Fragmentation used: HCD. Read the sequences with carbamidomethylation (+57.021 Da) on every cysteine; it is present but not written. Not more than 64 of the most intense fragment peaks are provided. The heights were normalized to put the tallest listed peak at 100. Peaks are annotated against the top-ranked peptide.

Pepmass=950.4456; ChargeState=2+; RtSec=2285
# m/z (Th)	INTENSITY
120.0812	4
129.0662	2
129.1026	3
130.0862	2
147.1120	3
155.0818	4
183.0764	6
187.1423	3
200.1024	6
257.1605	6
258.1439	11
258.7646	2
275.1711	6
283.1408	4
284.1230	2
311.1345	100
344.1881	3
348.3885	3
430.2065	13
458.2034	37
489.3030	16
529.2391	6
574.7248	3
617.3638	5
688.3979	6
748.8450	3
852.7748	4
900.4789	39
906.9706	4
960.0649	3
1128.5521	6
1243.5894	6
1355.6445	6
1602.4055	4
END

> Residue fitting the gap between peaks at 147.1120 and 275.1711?
The spacing of 128.0591 matches glutamine (Q), whose residue mass is 128.0586.

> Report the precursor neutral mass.
Subtract 1.00728 from the m/z and multiply the result by 2: 1898.877 Da.

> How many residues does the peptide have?
17 residues in total.

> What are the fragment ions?
| m/z | ion |
|---|---|
| 147.1120 | y1 +K |
| 275.1711 | y2 +Q |
| 489.3030 | y4 +TL |
| 617.3638 | y5 +Q |
| 688.3979 | y6 +A |
| 900.4789 | y8 +PD |
| 1243.5894 | y11 +DNN |
| 183.0764 | b2 +(-17.03)-QA |
| 311.1345 | b3 +Q |
| 458.2034 | b4 +F |
| 529.2391 | b5 +A |
| 129.1026 | y1-H2O |
| 130.0862 | y1-NH3 |
| 257.1605 | y2-H2O |
| 258.1439 | y2-NH3 |
| 155.0818 | a2 |
| 283.1408 | a3 |
| 430.2065 | a4 |
| 200.1024 | int(AQ) |
| 284.1230 | int(PDA) |
| 120.0812 | Imm-F |

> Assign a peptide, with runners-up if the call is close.
(-17.03)-QAQFAQDNNPDAQTLQK, 99%

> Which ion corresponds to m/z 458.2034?
That peak, m/z 458.2034, is b4: the first 4 residues (QAQF), charge 1+.

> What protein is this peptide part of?
LIM/homeobox protein Lhx6 (LHX6, Q9UPM6), residues 235 to 251 (not unique: other genes encoding it, 1).

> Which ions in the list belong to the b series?
b2, b3, b4 and b5.

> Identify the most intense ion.
Assignment for m/z 311.1345: b3, i.e. the first 3 residues (QAQ), charge 1+.